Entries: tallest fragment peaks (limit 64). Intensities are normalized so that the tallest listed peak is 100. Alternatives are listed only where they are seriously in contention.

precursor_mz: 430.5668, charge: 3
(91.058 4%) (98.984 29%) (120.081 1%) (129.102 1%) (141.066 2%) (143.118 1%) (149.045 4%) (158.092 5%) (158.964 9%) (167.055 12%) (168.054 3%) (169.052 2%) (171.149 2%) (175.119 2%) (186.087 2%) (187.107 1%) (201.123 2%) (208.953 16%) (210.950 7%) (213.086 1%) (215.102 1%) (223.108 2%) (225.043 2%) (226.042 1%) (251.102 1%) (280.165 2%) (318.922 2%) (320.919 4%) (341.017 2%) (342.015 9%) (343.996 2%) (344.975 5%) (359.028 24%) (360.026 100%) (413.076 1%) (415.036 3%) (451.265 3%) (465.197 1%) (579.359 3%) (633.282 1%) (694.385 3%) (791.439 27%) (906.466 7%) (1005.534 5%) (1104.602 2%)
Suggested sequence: NAVVDPDKYLR (0.99)
Monoisotopic mass: 1288.6776 Da; Matched intensity: 18%; Measured neutral mass: 1288.679 Da; Order taken from the database: N1-A2, Y9-L10
Peak labels: 175.12 y1; 451.27 y3; 579.36 y4; 694.39 y5; 791.44 y6; 906.47 y7; 1005.53 y8; 1104.60 y9; 186.09 b2; 158.09 a2

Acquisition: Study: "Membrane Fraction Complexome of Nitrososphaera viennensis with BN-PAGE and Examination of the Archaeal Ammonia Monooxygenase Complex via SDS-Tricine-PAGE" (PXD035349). The origin of the sample is Nitrososphaera viennensis EN76. Recorded for this sample: strain: EN76; material: membrane fraction; medium: freshwater medium with ammonium chloride and pyruvate; setting: continuous bioreactor culture; extract: n-dodecyl-beta-D-maltoside solubilised membrane proteins, gel bands. Proteins were subjected to digestion with trypsin. The instrument used was Q Exactive HF. Note that fragments of known charge are reported as if singly charged.